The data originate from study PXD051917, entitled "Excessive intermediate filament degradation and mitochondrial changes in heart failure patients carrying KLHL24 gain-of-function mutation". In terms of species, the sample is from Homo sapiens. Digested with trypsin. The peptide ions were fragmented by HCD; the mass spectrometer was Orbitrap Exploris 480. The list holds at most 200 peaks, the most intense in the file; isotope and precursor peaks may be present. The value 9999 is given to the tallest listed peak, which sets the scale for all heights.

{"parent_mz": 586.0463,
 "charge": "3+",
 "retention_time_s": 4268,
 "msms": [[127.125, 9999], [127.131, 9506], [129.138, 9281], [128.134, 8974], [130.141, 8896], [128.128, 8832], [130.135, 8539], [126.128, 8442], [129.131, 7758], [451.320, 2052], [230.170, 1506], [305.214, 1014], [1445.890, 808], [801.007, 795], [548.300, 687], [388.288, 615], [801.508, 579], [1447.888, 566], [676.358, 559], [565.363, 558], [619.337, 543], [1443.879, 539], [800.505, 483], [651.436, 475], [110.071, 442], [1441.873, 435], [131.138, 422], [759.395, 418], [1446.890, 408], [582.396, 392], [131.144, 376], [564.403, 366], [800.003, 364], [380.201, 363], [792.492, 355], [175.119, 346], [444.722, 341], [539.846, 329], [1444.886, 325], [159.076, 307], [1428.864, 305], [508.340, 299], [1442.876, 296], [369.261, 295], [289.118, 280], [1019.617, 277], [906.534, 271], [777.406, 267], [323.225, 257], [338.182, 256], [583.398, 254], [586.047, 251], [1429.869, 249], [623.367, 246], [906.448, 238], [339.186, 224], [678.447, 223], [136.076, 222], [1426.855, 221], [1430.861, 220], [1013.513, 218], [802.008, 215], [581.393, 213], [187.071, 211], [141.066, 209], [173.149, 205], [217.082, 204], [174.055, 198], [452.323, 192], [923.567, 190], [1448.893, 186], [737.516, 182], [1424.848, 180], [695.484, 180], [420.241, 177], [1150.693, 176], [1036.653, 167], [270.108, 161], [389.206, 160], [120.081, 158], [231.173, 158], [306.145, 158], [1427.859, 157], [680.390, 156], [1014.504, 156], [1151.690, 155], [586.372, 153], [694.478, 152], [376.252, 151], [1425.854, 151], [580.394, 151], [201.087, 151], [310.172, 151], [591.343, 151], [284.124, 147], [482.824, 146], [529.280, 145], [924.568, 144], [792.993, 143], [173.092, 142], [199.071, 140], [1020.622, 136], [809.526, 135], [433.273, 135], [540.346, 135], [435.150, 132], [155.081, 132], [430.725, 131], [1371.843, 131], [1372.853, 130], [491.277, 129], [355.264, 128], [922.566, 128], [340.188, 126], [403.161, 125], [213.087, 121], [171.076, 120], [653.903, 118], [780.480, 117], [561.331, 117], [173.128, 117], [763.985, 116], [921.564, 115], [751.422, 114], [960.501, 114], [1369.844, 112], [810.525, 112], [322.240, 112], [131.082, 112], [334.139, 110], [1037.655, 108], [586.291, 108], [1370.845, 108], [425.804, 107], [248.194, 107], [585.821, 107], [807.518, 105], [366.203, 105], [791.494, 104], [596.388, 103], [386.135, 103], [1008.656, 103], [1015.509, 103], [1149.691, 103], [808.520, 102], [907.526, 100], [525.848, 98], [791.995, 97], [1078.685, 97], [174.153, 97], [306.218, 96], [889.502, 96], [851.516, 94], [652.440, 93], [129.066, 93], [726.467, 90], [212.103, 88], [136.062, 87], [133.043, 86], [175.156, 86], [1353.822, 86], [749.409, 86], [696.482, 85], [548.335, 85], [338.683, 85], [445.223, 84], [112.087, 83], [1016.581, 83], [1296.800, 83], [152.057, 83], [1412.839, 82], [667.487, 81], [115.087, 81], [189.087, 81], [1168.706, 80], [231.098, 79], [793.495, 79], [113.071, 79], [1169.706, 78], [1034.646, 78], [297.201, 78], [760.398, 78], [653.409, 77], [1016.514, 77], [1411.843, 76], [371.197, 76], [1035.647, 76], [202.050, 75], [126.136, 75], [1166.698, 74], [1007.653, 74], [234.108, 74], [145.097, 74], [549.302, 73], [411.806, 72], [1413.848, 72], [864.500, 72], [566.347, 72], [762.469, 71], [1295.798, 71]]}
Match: (tmtpro)-K(tmtpro)INNLNK(tmtpro) (50%) / (tmtpro)-K(tmtpro)LNNLNK(tmtpro) (50%)
Measured neutral mass: 1755.117 Da
Peaks accounted for, assuming the first: 126.128 tag reporter, 126.136 tag reporter, 127.125 tag reporter, 127.131 tag reporter, 128.128 tag reporter, 128.134 tag reporter, 129.131 tag reporter, 129.138 tag reporter, 130.135 tag reporter, 130.141 tag reporter, 131.138 tag reporter, 131.144 tag reporter, 305.214 whole tag, 306.218 whole tag iso1, 369.261 b1(2+), 425.804 b2(2+), 451.320 y1, 452.323 y1 iso1, 482.824 b3(2+), 539.846 b4(2+), 540.346 b4(2+) iso1, 548.335 y2-17, 565.363 y2, 586.047 parent(3+), 596.388 b5(2+), 653.409 b6(2+), 678.447 y3, 737.516 b1, 792.492 y4, 793.495 y4 iso1, 889.502 y5-17, 906.534 y5, 1019.617 y6, 1020.622 y6 iso1, 1078.685 b4